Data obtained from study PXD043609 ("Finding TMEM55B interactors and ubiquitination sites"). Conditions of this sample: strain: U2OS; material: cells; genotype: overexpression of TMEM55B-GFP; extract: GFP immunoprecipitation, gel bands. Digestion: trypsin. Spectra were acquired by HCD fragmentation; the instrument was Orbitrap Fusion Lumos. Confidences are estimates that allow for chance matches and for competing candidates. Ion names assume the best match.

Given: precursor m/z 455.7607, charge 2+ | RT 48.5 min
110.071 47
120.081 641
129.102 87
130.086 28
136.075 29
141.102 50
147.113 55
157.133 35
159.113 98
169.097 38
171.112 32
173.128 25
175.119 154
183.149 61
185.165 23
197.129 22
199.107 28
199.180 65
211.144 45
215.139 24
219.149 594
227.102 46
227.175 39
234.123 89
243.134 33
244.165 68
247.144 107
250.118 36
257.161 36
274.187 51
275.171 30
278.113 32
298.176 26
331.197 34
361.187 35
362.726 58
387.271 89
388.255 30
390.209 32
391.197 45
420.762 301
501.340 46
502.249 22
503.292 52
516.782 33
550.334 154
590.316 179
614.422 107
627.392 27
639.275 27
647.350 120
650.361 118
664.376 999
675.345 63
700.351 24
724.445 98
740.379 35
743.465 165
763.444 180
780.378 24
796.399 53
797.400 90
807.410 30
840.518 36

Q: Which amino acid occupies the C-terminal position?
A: That is arginine (R).

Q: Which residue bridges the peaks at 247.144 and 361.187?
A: The residue matching the gap of 114.043 is asparagine (N), residue mass 114.043.

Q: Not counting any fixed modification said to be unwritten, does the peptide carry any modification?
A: Negative.

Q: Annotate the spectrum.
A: 120.081 = F immonium, 136.075 = Y immonium, 175.119 = y1, 219.149 = a2, 247.144 = b2, 250.118 = internal NY-28, 257.161 = y2-17, 274.187 = y2, 278.113 = internal NY, 361.187 = b3, 387.271 = y3, 391.197 = internal NYL, 550.334 = y4, 647.350 = y5-17, 664.376 = y5, 763.444 = y6

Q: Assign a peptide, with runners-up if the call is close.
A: FVNYLVR
Chance of being right: 99%